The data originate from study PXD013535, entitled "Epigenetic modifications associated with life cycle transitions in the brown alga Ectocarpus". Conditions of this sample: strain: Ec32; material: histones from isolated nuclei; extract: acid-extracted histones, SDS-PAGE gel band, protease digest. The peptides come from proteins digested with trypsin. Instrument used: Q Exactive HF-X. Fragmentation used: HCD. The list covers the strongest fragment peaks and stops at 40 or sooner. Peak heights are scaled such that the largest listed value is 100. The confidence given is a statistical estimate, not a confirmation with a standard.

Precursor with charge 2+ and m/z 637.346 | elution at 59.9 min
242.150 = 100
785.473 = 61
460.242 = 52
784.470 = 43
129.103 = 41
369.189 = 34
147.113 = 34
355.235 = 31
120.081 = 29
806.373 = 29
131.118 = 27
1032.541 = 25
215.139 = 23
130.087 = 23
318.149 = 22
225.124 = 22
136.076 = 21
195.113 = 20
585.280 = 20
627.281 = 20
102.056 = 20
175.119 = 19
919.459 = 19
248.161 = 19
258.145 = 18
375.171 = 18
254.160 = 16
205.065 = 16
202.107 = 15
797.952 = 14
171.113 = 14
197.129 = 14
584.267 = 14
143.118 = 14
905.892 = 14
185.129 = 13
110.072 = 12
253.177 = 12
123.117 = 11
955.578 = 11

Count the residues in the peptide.
Length: 12 residues.

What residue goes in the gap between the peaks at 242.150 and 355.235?
Gap 113.085: leucine or isoleucine (L/I), residue mass 113.084.

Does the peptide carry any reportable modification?
No, there is none to report.

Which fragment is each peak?
242.150 [b(2)] | 460.242 [y(4)] | 129.103 [y(1)-H2O] | 147.113 [y(1)] | 355.235 [b(3)] | 806.373 [y(8)] | 1032.541 [y(10)] | 130.087 [y(1)-NH3] | 225.124 [b(2)-NH3] | 919.459 [y(9)] | 248.161 [y(2)] | 258.145 [int(LGS)]

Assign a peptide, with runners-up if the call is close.
1. IQLLGSMAPDTK | confident